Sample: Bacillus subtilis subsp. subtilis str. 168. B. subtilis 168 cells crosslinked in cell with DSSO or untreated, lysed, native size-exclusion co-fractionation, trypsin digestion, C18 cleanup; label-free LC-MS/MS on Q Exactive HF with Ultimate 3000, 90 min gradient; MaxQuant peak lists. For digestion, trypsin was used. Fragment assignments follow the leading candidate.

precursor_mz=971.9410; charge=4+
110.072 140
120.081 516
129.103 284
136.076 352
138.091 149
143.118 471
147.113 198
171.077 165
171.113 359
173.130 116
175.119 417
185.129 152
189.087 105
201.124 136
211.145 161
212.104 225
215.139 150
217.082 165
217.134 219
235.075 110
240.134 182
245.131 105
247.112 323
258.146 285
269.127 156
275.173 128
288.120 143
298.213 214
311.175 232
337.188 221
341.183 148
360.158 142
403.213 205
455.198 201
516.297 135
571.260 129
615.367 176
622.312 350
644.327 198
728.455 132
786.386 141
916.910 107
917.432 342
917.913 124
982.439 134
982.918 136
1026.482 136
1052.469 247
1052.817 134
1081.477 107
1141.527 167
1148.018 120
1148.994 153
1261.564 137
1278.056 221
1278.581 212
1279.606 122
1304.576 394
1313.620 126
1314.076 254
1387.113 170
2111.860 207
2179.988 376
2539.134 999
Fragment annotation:
y1	175.12
y4	622.31
y9	1141.53
y9++	571.26
y10	1304.58
y18	2179.99
y19++	1148.02
y21	2539.13
y23++	1387.11
b2	171.11
b3	258.15
b7	644.33
y21-NH3++	1261.56
b3-H2O	240.13
b4-H2O	341.18
b11-NH3	982.44
a2	143.12
int(ST-H2O)	171.08
int(LS-CO)	173.13
int(ST)	189.09
int(LS)	201.12
int(PN)	212.10
int(ES)	217.08
int(PF-CO)	217.13
int(M[+15.9949]S)	235.08
int(PF)	245.13
int(PNG)	269.13
int(TAD)	288.12
int(PFD)	360.16
immonium H	110.07
immonium F	120.08
immonium Y	136.08
Proposed peptide: GLSTADVSPNGIM[+15.9949]SPFDESMTSLNLYHN[-17.0265]GIDFYHR
Confidence: long shot, 25%
Lower-ranked matches: GLSTADVSPNGIMSPFDESM[+15.9949]TSLNLYHN[-17.0265]GIDFYHR - long shot, 5%
The peaks do not settle the modification site.